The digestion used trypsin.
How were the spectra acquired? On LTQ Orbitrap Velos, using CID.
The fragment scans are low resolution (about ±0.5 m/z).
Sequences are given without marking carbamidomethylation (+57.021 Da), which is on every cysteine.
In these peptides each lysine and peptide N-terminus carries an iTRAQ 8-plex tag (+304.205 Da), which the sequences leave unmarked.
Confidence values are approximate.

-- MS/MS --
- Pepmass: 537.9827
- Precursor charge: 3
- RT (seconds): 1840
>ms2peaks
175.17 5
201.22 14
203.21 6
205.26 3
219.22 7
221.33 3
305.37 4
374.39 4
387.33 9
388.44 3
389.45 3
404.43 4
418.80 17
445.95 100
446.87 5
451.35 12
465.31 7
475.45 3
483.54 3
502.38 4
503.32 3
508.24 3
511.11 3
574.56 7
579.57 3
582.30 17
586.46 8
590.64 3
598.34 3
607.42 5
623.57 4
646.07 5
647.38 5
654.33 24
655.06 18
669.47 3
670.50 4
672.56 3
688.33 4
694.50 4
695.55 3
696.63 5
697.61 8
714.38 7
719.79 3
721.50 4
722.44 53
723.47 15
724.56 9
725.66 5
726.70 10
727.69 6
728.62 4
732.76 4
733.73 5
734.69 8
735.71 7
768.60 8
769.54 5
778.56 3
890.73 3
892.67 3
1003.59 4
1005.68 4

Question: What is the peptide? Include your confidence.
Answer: CAADLGLKR 99%

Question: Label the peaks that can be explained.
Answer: 175.17 (y1), 445.95 (y5²⁺), 465.31 (b1), 574.56 (y8²⁺), 722.44 (b4), 723.47 (b4+i), 890.73 (y5)

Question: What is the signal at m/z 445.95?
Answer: m/z 445.95 is y5²⁺: the last 5 residues (LGLKR), charge 2+.

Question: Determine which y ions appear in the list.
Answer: y1, y5 and y8.

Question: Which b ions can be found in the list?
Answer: b1 and b4.

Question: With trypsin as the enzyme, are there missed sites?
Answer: Missed after K8; count 1.